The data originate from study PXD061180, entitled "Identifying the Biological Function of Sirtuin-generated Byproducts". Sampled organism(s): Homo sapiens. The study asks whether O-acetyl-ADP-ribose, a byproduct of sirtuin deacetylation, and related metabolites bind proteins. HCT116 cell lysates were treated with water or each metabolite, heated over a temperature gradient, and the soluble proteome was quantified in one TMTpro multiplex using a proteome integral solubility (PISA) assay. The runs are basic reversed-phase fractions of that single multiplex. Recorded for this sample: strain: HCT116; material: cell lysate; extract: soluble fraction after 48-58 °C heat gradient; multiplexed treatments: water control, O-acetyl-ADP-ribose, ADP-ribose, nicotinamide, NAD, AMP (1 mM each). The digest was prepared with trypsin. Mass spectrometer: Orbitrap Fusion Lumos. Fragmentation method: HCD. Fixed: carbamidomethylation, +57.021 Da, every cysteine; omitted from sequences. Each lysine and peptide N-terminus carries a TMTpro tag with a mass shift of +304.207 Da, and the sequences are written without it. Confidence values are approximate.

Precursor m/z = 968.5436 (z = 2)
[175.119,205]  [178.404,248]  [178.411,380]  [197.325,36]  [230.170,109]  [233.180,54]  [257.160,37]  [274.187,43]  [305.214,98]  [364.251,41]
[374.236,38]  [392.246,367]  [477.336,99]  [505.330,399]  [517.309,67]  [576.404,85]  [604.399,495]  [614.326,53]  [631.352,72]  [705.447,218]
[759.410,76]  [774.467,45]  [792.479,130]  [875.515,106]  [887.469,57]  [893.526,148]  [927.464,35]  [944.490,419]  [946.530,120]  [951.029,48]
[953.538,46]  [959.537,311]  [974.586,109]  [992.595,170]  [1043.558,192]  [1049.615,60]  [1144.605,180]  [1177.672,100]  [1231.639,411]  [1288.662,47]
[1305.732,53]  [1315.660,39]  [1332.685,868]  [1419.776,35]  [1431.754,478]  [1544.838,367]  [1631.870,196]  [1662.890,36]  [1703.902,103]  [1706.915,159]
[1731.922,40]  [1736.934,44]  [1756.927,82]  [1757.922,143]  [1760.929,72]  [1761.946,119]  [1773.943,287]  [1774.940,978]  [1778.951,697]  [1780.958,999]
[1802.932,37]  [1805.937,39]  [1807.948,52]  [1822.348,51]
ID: SLVTSTVGQQNGSVVR - 99%
Formula: C75[13C]7H143N23[15N]2O28; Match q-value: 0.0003; Organism: Homo sapiens; Observed mass: 1935.073 Da; Specificity: one end was not made by the enzyme; Residues the ladder does not order: G12-V14
Fragment ions: 175.119 (y1), 257.160 (y2-NH3), 274.187 (y2), 305.214 (whole tag), 364.251 (a1), 392.246 (b1), 477.336 (a2), 505.330 (b2), 517.309 (y5), 576.404 (a3), 604.399 (b3), 614.326 (y6-NH3), 631.352 (y6), 705.447 (b4), 759.410 (y7), 774.467 (b5-H2O), 792.479 (b5), 875.515 (b6-H2O), 887.469 (y8), 893.526 (b6), 927.464 (y9-NH3), 944.490 (y9), 959.537 (precursor-H2O++), 974.586 (b7-H2O), 992.595 (b7), 1043.558 (y10), 1049.615 (b8), 1144.605 (y11), 1177.672 (b9), 1231.639 (y12), 1305.732 (b10), 1315.660 (y13-NH3), 1332.685 (y13), 1419.776 (b11), 1431.754 (y14), 1544.838 (y15), 1662.890 (b14)